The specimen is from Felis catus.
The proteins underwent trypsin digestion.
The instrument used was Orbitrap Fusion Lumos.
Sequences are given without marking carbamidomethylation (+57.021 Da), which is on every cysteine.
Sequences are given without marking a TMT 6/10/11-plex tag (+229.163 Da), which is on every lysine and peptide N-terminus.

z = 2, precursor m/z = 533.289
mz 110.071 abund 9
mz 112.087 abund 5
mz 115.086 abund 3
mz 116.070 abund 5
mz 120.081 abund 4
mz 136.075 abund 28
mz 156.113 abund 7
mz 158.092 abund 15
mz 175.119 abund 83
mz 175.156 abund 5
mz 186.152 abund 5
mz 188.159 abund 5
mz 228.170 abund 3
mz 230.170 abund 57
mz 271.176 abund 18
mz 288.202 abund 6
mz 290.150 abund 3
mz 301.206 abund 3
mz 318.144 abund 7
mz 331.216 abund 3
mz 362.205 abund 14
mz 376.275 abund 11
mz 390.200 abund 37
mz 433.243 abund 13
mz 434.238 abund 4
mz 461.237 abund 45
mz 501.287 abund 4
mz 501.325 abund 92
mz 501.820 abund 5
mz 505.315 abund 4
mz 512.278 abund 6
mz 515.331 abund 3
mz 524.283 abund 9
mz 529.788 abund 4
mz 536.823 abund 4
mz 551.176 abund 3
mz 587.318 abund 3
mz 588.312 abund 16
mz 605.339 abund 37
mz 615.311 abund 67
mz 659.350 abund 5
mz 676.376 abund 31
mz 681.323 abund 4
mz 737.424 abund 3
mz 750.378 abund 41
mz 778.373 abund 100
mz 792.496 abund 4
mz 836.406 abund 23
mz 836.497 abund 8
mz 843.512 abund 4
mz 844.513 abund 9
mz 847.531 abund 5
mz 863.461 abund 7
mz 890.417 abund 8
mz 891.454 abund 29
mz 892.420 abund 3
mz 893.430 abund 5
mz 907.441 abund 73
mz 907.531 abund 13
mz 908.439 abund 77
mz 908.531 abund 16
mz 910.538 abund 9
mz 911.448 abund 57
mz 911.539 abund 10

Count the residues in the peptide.
Number of residues: 7.

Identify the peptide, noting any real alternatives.
#1 CAPGYLR (prob. 0.98)

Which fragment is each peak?
112.087: imm(R-NH3); 136.075: imm(Y); 158.092: y1-NH3; 175.119: y1; 230.170: whole tag; 271.176: y2-NH3; 288.202: y2; 318.144: int PGY; 362.205: a1; 390.200: b1; 433.243: a2; 434.238: y3-NH3; 461.237: b2; 524.283: parent-H2O^2; 587.318: a4; 588.312: y5-NH3; 605.339: y5; 615.311: b4; 659.350: y6-NH3; 676.376: y6; 750.378: a5; 778.373: b5; 863.461: a6; 891.454: b6

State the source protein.
EGF-like domain-containing protein (LRP2, A0ABI8A380), residues 3178 to 3184.

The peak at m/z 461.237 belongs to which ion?
At m/z 461.237: b2, corresponding to the first 2 residues (CA), charge 1+.

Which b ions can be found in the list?
b1, b2, b4, b5 and b6.